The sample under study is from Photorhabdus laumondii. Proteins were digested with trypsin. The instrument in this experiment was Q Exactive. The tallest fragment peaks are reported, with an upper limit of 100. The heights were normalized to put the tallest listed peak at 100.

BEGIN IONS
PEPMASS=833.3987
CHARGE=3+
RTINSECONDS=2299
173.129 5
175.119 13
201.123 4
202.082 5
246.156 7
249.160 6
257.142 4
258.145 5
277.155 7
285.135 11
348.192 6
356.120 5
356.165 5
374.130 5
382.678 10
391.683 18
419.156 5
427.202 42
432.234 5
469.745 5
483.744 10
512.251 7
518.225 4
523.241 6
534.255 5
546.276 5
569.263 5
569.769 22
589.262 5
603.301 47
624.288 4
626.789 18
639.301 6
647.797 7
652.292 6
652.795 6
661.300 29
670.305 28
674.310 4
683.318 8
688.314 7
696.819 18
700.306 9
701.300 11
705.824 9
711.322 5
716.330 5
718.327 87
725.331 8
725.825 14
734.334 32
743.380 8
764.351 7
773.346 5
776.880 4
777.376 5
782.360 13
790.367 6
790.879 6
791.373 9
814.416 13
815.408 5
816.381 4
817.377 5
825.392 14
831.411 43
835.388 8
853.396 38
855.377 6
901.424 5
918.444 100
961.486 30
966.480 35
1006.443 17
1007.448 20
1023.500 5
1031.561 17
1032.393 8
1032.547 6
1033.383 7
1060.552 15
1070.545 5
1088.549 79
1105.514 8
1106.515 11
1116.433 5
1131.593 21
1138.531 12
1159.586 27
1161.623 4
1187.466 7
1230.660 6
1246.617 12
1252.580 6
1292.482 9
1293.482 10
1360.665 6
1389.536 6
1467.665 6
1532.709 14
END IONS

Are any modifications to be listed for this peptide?
Yes, it has deamidation on N19.

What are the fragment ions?
y1 at 175.119, y2 at 246.156, y3 at 432.234, y4 at 546.276, y5 at 603.301, y6 at 718.327, y7 at 831.411, y8 at 918.444, y10 at 1088.549, y11 at 1159.586, y12 at 1246.617, y13 at 1360.665, y15 at 1532.709, b2 at 285.135, b4 at 523.241, b5 at 624.288, b6 at 711.322, b6(2+) at 356.165, b7 at 782.360, b7(2+) at 391.683, b8 at 853.396, b8(2+) at 427.202, b9 at 966.480, b9(2+) at 483.744, b10 at 1023.500, b10(2+) at 512.251, b11 at 1138.531, b11(2+) at 569.769, b12 at 1252.580, b12(2+) at 626.789, b13(2+) at 670.305, b14(2+) at 705.824, b15 at 1467.665, b15(2+) at 734.334, b16(2+) at 790.879, y6-NH3 at 701.300, y8-NH3 at 901.424, y10-H2O at 1070.545, b7-H2O at 764.351, b7-H2O(2+) at 382.678, b8-H2O at 835.388, b13-H2O(2+) at 661.300, b14-H2O(2+) at 696.819, b15-H2O(2+) at 725.331, b15-NH3(2+) at 725.825, b17-H2O(2+) at 825.392, a2 at 257.142, a6 at 683.318, internal-LS-CO at 173.129, internal-LS at 201.123, internal-NS at 202.082, internal-GLS at 258.145, internal-GDNS at 374.130, b16(2+) isotope at 791.373

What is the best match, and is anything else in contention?
HFTHTSAAIGDNSAGLSLN(+0.98)GNWAR
Chance of being right: 0.99

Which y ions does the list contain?
y1, y2, y3, y4, y5, y6, y7, y8, y10, y11, y12, y13 and y15.